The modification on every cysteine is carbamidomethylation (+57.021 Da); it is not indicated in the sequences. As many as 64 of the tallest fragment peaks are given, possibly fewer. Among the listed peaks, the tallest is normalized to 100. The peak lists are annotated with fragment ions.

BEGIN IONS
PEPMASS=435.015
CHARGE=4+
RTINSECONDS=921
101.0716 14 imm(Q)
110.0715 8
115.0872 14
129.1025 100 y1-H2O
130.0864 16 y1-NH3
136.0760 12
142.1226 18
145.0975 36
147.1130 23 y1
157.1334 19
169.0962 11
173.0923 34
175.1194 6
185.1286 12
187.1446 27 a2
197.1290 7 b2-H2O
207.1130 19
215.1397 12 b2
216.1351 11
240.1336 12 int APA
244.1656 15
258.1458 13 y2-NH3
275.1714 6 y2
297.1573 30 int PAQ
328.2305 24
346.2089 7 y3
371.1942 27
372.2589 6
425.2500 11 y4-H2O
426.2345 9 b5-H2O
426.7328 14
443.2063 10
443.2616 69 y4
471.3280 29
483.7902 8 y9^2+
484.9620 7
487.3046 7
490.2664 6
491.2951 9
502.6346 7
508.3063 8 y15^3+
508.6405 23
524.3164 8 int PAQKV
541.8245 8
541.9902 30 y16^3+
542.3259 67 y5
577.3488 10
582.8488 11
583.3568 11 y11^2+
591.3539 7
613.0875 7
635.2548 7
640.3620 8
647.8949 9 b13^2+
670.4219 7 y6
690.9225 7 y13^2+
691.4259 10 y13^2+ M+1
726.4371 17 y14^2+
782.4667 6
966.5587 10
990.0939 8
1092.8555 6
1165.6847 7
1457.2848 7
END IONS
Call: ITAASKKAPAQKVPAQK
Match confidence: 0.99
Modified residues: none | Intensity explained: 52% | Bonds covered: 12 of 16 | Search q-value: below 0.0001 | Source protein: Large ribosomal subunit protein eL14 (RPL14, P50914) | Taxon: Homo sapiens | Neutral mass: 1736.031 Da

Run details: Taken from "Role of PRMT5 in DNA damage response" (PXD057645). Sample origin: Homo sapiens. Conditions of this sample: treatment: untreated. Proteins were proteolysed with trypsin. Spectra from Orbitrap Exploris 240, fragmentation method HCD.